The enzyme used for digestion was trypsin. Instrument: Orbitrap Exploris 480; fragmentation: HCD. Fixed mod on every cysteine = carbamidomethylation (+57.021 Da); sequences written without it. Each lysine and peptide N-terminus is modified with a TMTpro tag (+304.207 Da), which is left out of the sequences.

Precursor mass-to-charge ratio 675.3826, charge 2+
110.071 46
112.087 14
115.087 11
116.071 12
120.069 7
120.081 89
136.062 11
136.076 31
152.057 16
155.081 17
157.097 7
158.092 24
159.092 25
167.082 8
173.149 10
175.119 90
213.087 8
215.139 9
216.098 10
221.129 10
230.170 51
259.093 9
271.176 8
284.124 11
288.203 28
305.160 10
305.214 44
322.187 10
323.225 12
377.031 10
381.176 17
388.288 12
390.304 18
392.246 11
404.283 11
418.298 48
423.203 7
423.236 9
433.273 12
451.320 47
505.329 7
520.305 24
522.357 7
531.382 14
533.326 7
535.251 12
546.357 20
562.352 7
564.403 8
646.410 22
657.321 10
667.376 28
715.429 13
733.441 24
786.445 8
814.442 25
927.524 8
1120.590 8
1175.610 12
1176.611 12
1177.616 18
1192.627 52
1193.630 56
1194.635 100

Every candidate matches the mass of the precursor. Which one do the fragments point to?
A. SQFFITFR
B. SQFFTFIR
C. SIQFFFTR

(A)
The number of matched b and y ions is 8 for A, 6 for B and 5 for C.

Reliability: 99%
Peak annotations: Imm-R-NH3 at 112.087; Imm-F at 120.081; y1-NH3+ at 158.092; y1+ at 175.119; y2-NH3+ at 305.160; cleaved tag at 305.214; y2+ at 322.187; b1+ at 392.246; internal-QFF at 423.203; y3+ at 423.236; b2+ at 520.305; b3+ at 667.376; a4+ at 786.445; b4+ at 814.442; b5+ at 927.524